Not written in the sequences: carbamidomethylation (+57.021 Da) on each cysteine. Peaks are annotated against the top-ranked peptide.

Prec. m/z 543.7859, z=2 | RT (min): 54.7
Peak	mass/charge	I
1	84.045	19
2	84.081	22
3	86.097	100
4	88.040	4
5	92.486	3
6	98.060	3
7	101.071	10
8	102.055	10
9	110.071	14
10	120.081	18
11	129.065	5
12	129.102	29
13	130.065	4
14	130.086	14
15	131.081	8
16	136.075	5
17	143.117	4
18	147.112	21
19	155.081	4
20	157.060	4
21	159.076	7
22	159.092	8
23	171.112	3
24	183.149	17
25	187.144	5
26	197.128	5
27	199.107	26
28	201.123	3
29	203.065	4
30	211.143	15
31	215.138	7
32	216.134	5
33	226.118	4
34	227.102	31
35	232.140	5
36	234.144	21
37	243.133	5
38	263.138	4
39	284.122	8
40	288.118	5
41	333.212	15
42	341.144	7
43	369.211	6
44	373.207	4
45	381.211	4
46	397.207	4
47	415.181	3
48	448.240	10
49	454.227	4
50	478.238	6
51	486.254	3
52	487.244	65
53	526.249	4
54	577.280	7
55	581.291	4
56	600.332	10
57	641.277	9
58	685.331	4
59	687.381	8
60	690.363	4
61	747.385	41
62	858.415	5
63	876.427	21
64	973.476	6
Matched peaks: imm E-H2O (84.045); imm K-NH3 (84.081); imm L/I (86.097); imm D (88.040); imm E (102.055); y1-H2O+ (129.102); y1-NH3+ (130.086); int(GL-CO) (143.117); y1+ (147.112); int(GL) (171.112); a2+ (183.149); int(PE-CO) (199.107); b2+ (211.143); int(LE-CO) (215.138); y2-H2O+ (216.134); int(PE) (227.102); y2+ (234.144); int(LE) (243.133); int(PEG) (284.122); y3+ (333.212); a4+ (369.211); b4+ (397.207); int(GLED) (415.181); y4+ (448.240); y9-H2O++ (478.238); y9++ (487.244); int(PEGLE) (526.249); y5+ (577.280); int(PEGLED) (641.277); y6+ (690.363); y7+ (747.385); y8-H2O+ (858.415); y8+ (876.427); y9+ (973.476)
Potential peptides:
* LPEGLEDVSK | 0.99
Modifications: none | Explained intensity: 76% | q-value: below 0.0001 | Protein: Dipeptidase (dpep1, A0A8C4I3W5) | Location: 317-326 | Residues the ladder does not order: none

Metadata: The sample derives from Dicentrarchus labrax. The sample: material: liver; time: 85 days of feeding. Digestion protease: trypsin. Instrument used: Q Exactive.